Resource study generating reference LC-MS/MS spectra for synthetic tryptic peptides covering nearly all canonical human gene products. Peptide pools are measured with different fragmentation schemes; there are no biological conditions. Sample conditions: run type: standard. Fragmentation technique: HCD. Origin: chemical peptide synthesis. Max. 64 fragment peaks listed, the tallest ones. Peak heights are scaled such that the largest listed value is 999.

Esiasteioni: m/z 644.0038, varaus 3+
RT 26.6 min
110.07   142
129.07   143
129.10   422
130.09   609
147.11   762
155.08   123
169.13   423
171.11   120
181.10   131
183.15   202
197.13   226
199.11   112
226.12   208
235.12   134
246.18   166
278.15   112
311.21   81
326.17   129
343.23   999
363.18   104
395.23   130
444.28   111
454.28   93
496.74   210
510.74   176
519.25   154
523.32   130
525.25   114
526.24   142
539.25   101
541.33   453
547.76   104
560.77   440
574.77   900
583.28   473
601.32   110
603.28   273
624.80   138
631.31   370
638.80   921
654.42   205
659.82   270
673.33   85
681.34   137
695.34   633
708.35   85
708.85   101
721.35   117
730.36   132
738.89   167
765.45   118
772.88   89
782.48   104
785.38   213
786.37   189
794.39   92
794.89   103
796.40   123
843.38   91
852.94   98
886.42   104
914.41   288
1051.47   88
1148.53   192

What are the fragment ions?
  147.11 y1
  246.18 y2
  343.23 y3
  444.28 y4
  541.33 y5
  654.42 y6
  782.48 y7
  738.89 y13(2+)
  796.40 y14(2+)
  852.94 y15(2+)
  601.32 y16(3+)
  129.07 b2
  226.12 b3
  914.41 b9
  1148.53 b11
  574.77 b11(2+)
  638.80 b12(2+)
  695.34 b13(2+)
  794.39 b15(2+)
  129.10 y1-H2O
  130.09 y1-NH3
  523.32 y5-H2O
  765.45 y7-NH3
  785.38 b15-H2O(2+)
  886.42 a9
  155.08 int GP
  169.13 int PV-CO
  171.11 int PT-CO
  181.10 int PT-H2O
  197.13 int PV
  199.11 int PT
  235.12 int PH
  326.17 int PLD
  363.18 int PHQ
  395.23 int PTPV
  110.07 imm. H
  794.89 b15(2+) 13C

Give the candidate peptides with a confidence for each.
AGPLDC[+57.0215]RGSPHQLPTPVK
Conf.: high, 99%